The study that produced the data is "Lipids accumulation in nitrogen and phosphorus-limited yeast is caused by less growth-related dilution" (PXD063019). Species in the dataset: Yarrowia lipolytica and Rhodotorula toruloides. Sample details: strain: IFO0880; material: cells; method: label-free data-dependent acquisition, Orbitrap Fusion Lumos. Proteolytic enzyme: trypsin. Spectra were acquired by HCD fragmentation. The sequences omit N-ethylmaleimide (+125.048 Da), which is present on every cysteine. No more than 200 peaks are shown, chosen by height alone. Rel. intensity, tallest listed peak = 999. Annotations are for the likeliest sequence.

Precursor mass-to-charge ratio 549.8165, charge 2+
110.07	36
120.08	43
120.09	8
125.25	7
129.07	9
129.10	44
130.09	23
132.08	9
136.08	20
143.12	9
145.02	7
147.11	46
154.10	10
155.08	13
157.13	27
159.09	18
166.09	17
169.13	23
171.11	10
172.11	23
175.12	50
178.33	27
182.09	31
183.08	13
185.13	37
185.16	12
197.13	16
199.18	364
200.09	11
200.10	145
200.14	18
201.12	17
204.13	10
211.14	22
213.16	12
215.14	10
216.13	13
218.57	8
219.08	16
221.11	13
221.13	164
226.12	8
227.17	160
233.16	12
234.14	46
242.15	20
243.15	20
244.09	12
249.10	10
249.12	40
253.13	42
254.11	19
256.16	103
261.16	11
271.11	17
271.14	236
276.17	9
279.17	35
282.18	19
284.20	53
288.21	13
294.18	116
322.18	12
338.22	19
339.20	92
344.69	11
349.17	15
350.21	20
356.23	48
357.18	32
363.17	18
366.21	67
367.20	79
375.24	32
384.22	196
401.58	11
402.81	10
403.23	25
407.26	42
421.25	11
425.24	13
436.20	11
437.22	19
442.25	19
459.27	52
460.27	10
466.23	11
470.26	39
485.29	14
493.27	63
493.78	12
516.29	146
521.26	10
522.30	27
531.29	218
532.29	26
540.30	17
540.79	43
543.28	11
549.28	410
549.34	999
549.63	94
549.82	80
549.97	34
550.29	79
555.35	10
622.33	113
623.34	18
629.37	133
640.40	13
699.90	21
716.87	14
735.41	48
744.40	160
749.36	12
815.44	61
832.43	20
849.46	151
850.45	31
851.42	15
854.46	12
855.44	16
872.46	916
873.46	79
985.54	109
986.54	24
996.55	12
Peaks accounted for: y1 175.12, y2 288.21, y4 459.27, y5 516.29, y6 629.37, y7 744.40, y8 815.44, y9 872.46, y10 985.54, y10++ 493.27, b2 227.17, b3 284.20, b5 470.26, y9-NH3 855.44, a2 199.18, parent++ 549.82, int GA 129.07, int LGA 242.15, int GAD 244.09, int LGAD 357.18, y9 iso1 873.46, y10 iso1 986.54
Best candidate: ILGADIGNGIR
Estimated confidence: 99%
Lower-ranked matches: none found
Modifications: none
Molecular formula: C47H83N15O15
Bonds covered: 9 of 10
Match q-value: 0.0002
Precursor neutral mass: 1097.618 Da
Stretches of unproven order: N8-G9